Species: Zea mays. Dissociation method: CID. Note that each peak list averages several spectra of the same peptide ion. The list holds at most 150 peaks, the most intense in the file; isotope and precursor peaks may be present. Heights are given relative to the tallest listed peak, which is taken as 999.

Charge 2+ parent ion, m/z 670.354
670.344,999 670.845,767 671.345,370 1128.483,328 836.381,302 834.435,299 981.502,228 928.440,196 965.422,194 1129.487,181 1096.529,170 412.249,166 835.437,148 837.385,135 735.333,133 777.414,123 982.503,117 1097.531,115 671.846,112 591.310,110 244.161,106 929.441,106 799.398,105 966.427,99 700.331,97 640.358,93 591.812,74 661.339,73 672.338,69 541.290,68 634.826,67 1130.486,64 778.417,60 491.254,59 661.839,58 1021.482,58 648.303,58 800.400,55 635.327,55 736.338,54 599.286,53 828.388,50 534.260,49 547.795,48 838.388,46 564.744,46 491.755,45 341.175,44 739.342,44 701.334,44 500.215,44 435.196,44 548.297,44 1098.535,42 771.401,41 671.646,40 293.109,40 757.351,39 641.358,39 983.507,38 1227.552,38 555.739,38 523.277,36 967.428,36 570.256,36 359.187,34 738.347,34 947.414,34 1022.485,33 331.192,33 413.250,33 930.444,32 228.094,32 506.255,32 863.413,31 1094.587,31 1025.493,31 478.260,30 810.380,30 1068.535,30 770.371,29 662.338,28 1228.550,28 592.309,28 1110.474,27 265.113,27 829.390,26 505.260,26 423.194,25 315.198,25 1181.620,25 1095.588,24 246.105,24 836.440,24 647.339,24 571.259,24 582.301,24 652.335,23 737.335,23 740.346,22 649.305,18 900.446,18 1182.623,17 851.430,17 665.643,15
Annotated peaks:
- 244.161: y2 +PK
- 315.198: y3 +A
- 412.249: y4 +P
- 541.290: y5 +E
- 640.358: y6 +V
- 777.414: y7 +H
- 834.435: y8 +G
- 981.502: y9 +F
- 491.254: y9++
- 1094.587: y10 +L
- 547.795: y10++
- 1181.620: y11 +S
- 591.310: y11++
- 634.826: y12++ +S
- 246.105: b3 +ASS
- 359.187: b4 +L
- 506.255: b5 +F
- 700.331: b7 +GH
- 799.398: b8 +V
- 928.440: b9 +E
- 1025.493: b10 +P
- 1096.529: b11 +A
- 523.277: y5-H2O
- 582.301: y11-H2O++
- 228.094: b3-H2O
- 341.175: b4-H2O
- 331.192: a4
- 478.260: a5
- 672.338: a7
- 771.401: a8
- 900.446: a9
- 1068.535: a11
- 661.339: p-H2O++
- 670.344: p++
- 423.194: int. GHVE
- 413.250: y4 13C
- 491.755: y9++ 13C
- 548.297: y10++ 13C
- 591.812: y11++ 13C
- 592.309: y11++ 13C2
- 635.327: y12++ 13C
- 641.358: y6 13C
- 661.839: p-H2O++ 13C
- 662.338: p-H2O++ 13C2
- 670.845: p++ 13C
- 671.345: p++ 13C2
- 671.846: p++ 13C3
- 701.334: b7 13C
- 778.417: y7 13C
- 800.400: b8 13C
- 835.437: y8 13C
- 836.440: y8 13C2
- 929.441: b9 13C
- 930.444: b9 13C2
- 982.503: y9 13C
- 983.507: y9 13C2
- 1095.588: y10 13C
- 1097.531: b11 13C
- 1098.535: b11 13C2
- 1182.623: y11 13C
Shortlist:
1. ASSLFGHVEPAPK [0.99]
Formula: C61H94N16O18 | Explained intensity: 69% | Residues the ladder does not order: P12-K13